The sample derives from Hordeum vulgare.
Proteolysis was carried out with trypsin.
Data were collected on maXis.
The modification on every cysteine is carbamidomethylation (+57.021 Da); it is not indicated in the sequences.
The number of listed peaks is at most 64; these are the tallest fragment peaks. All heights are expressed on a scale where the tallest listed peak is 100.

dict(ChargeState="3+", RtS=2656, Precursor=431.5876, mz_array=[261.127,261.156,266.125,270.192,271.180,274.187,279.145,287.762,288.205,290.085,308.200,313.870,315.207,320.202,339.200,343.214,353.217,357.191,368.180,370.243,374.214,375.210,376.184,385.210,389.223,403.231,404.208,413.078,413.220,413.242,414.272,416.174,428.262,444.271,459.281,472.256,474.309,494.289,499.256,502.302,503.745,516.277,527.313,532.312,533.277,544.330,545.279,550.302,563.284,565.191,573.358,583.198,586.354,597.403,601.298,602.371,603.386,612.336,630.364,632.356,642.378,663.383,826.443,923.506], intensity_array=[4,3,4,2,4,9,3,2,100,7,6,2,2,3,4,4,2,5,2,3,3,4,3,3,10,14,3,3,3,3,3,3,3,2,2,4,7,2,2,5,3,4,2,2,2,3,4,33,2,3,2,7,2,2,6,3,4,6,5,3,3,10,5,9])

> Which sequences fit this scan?
M[+15.9949]KLLQFLDLR
Estimated probability: 90%
Alternatives: M[+15.9949]KLLQLFDLR 5%
These differ by one swap of neighbours.

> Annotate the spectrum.
270.192 [y2-H2O]; 271.180 [y2-NH3]; 288.205 [y2]; 389.223 [b3]; 403.231 [y3]; 474.309 [a4]; 502.302 [b4]; 573.358 [y9++]; 602.371 [a5]; 630.364 [b5]; 663.383 [y5]

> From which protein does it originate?
Uncharacterized protein (LOC123409635, A0A8I6Z274), residues 625 to 634.

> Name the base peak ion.
The peak at m/z 288.205 is the ion y2, which here means the last 2 residues (LR), charge 1+.

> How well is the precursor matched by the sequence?
The theoretical m/z is 431.5847, which gives an error of +6.8 ppm.